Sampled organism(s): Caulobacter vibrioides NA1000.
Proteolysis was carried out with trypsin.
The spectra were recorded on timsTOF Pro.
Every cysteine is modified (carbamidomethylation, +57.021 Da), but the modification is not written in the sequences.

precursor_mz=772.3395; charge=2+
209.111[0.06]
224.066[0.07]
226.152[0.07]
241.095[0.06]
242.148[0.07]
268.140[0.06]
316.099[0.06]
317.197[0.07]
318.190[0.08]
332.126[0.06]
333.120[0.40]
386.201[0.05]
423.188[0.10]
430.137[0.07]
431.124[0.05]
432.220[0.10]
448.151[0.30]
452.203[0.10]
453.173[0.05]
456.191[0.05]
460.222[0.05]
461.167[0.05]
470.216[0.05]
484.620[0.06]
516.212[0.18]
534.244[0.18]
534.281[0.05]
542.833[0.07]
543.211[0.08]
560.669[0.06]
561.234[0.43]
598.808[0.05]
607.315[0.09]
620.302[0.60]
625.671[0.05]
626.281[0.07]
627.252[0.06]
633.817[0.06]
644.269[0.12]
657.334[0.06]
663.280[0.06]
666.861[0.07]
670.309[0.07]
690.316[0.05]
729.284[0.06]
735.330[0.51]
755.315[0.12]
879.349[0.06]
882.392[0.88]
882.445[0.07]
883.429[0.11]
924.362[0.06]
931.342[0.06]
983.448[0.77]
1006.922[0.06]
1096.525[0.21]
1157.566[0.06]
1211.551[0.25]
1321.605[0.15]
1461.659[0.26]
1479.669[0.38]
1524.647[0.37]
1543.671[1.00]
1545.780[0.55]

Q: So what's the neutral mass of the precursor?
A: 1542.664 Da, where the mass equals 2 times (m/z − 1.00728).

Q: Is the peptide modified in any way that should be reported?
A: Yes. Modification(s): oxidation on M1.

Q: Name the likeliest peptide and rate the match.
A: M(+15.99)GQDLTFDSTDAAR
Assignment confidence: confident, 99%

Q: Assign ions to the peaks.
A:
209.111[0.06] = none
224.066[0.07] = none
226.152[0.07] = none
241.095[0.06] = none
242.148[0.07] = none
268.140[0.06] = none
316.099[0.06] = b3-17
317.197[0.07] = y3
318.190[0.08] = none
332.126[0.06] = none
333.120[0.40] = b3
386.201[0.05] = none
423.188[0.10] = none
430.137[0.07] = b4-18
431.124[0.05] = b4-17
432.220[0.10] = y4
448.151[0.30] = b4
452.203[0.10] = none
453.173[0.05] = none
456.191[0.05] = none
460.222[0.05] = none
461.167[0.05] = none
470.216[0.05] = none
484.620[0.06] = none
516.212[0.18] = none
534.244[0.18] = none
534.281[0.05] = none
542.833[0.07] = none
543.211[0.08] = none
560.669[0.06] = none
561.234[0.43] = b5
598.808[0.05] = none
607.315[0.09] = none
620.302[0.60] = y6
625.671[0.05] = none
626.281[0.07] = none
627.252[0.06] = none
633.817[0.06] = none
644.269[0.12] = b6-18
657.334[0.06] = none
663.280[0.06] = none
666.861[0.07] = none
670.309[0.07] = y12^2+
690.316[0.05] = y13-17^2+
729.284[0.06] = none
735.330[0.51] = y7
755.315[0.12] = none
879.349[0.06] = none
882.392[0.88] = y8
882.445[0.07] = none
883.429[0.11] = none
924.362[0.06] = b8
931.342[0.06] = none
983.448[0.77] = y9
1006.922[0.06] = none
1096.525[0.21] = y10
1157.566[0.06] = none
1211.551[0.25] = y11
1321.605[0.15] = y12-18
1461.659[0.26] = none
1479.669[0.38] = none
1524.647[0.37] = none
1543.671[1.00] = precursor
1545.780[0.55] = none

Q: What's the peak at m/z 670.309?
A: m/z 670.309 is due to y12^2+, that is, the last 12 residues (QDLTFDSTDAAR), charge 2+.